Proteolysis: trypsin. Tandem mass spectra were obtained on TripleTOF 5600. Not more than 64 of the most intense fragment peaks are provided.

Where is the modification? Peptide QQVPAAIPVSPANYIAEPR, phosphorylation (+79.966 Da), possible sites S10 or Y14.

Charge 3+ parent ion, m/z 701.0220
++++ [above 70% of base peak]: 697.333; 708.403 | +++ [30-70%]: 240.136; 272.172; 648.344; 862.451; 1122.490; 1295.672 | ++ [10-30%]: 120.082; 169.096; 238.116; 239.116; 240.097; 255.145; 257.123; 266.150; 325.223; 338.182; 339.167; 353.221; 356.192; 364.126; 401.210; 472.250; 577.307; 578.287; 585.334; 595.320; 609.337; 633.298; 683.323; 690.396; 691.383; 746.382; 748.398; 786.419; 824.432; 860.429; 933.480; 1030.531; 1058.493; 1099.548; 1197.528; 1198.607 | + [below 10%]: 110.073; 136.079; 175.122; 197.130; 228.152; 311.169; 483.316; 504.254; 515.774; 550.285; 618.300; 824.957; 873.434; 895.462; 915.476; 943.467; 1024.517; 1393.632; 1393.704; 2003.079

The modification is on S10: QQVPAAIPVS[+79.9663]PANYIAEPR. Agreement with y6 at 748.398, y7 at 862.451 and y9 at 1030.531 is found for S10 but not for Y14.

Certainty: confident, 99%
Fragment annotation:
- internal PA, 169.096
- y1, 175.122
- b2-H2O, 239.116
- b2-NH3, 240.097
- internal PAA, 240.136
- y2-NH3, 255.145
- b2, 257.123
- y2, 272.172
- b3-H2O, 338.182
- b3-NH3, 339.167
- b3, 356.192
- internal PVS[+79.9663], 364.126
- y3, 401.210
- y4, 472.250
- y9++, 515.774
- y10-H3PO4++, 550.285
- b6-H2O, 577.307
- b6-NH3, 578.287
- y5, 585.334
- b6, 595.320
- y12-H3PO4++, 648.344
- b7-H2O, 690.396
- b7-NH3, 691.383
- y12++, 697.333
- b7, 708.403
- y6, 748.398
- y7, 862.451
- y16++, 873.434
- y8-H2O, 915.476
- y8, 933.480
- y9, 1030.531
- y10-H3PO4, 1099.548
- y10, 1197.528
- y11-H3PO4, 1198.607
- y12-H3PO4, 1295.672
- y12, 1393.632